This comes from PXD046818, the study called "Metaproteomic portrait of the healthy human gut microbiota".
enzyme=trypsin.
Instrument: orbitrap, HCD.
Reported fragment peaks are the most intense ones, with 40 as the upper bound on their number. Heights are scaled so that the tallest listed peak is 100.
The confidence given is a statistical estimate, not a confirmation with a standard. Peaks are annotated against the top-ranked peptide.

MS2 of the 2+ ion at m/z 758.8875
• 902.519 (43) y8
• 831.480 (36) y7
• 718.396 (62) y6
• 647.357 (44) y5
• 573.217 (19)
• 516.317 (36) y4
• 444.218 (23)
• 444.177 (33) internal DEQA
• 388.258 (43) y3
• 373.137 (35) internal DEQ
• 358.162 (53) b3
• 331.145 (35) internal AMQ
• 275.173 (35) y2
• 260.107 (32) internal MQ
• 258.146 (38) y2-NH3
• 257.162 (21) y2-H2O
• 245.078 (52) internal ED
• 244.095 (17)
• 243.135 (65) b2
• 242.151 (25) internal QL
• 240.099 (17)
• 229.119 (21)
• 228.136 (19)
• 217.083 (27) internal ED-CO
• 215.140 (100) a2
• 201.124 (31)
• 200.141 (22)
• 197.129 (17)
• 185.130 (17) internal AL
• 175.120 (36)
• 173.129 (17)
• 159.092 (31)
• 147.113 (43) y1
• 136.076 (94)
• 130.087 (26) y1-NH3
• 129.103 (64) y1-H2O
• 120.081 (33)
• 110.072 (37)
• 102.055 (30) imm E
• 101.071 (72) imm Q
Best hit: IEDEQALAMQLQK
Assignment confidence: very high
Molecular formula: C64H109N17O23S
Intensity explained: 71%
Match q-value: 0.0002
Precursor neutral mass: 1515.760 Da
Residues the ladder does not order: I1-E2, E4-Q5